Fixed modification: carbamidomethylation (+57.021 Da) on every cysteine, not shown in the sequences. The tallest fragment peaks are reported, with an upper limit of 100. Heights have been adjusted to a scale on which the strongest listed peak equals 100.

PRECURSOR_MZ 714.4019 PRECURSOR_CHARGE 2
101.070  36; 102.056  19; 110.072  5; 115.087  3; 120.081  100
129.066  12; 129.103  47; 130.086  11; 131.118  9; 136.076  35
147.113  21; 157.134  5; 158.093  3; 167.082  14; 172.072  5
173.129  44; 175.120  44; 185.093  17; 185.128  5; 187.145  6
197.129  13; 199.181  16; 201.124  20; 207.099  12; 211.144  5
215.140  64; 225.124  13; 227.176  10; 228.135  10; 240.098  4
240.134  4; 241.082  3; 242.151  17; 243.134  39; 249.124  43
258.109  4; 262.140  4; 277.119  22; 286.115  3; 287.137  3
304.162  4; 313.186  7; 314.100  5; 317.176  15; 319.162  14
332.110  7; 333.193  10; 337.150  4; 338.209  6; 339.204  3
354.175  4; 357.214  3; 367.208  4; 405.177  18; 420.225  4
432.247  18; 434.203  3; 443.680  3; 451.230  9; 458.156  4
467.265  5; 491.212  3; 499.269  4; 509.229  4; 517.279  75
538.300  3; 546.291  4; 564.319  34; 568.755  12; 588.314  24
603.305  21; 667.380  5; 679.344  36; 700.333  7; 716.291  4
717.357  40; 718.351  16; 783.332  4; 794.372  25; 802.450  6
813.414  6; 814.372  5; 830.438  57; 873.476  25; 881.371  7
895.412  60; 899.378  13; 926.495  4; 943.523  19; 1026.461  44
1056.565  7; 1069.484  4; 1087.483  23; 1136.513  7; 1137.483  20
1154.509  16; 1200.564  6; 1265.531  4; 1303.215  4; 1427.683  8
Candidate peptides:
- EIIQAATLAPSWK, probability 0.99
Precursor mass error: +5.1 ppm
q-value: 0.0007
Observed mass: 1426.789 Da
Order not fixed by the main ion series: E1-I2, I3-A5, T7-L8
Peak labels: 147.113 (y1 +K), 333.193 (y2 +W), 420.225 (y3 +S), 517.279 (y4 +P), 588.314 (y5 +A), 802.450 (y7 +TL), 873.476 (y8 +A), 243.134 (b2 +EI), 129.103 (y1-H2O), 130.086 (y1-NH3), 499.269 (y4-H2O), 225.124 (b2-H2O), 338.209 (b3-H2O), 102.056 (a1), 215.140 (a2), 313.186 (int(IQA)), 357.214 (int(AATL)), 101.070 (immonium Q)

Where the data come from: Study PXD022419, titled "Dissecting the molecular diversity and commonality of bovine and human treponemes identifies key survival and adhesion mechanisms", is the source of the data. Recorded for this sample: material: cell pellet. Enzymatic digestion was performed using trypsin. Instrument of acquisition: Q Exactive.